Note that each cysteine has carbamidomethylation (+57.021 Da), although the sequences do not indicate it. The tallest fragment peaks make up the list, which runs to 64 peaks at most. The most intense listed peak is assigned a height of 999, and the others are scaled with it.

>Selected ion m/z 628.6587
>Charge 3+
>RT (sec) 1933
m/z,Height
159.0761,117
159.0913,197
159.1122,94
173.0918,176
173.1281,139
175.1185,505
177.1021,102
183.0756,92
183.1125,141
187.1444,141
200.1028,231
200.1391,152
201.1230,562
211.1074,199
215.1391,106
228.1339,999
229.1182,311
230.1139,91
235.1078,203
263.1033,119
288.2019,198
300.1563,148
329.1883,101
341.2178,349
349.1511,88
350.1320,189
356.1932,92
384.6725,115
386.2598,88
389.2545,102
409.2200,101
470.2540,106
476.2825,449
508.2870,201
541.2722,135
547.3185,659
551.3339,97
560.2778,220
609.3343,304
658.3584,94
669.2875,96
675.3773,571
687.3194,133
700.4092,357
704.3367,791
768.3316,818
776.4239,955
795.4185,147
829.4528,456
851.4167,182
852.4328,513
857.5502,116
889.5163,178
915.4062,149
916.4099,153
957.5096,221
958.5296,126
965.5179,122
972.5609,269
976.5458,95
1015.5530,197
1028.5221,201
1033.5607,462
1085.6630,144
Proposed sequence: VQQANYFGSLTQASTIR
Confidence: 99%
Modified residues: none; Chemical formula: C82H130N24O27; Intensity explained: 55%; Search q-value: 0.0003; Measured neutral mass: 1882.954 Da; Residues whose order the peaks leave open: V1-Q2, A4-N5
Peak annotations: 159.0761 int(AS) | 173.1281 int(SL-CO) | 175.1185 y1 | 183.1125 int(SL-H2O) | 187.1444 int(LT-CO) | 200.1028 int(QA) | 200.1391 a2 | 201.1230 int(SL) | 211.1074 b2-NH3 | 215.1391 int(LT) | 228.1339 b2 | 230.1139 int(TQ) | 288.2019 y2 | 329.1883 y6-H2O++ | 349.1511 int(ANY) | 356.1932 b3 | 389.2545 y3 | 409.2200 b4-H2O | 476.2825 y4 | 541.2722 b5 | 547.3185 y5 | 658.3584 y6-NH3 | 675.3773 y6 | 704.3367 b6 | 776.4239 y7 | 889.5163 y8 | 958.5296 y9-H2O | 976.5458 y9 | 1015.5530 y10-H2O | 1033.5607 y10

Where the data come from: Sample origin: Nicotiana benthamiana. Experimental condition: material: leaf; treatment: biotin labelling; time: 30 min; extract: streptavidin enrichment of biotinylated proteins. Digested with trypsin. Instrument and fragmentation method: Q Exactive, HCD.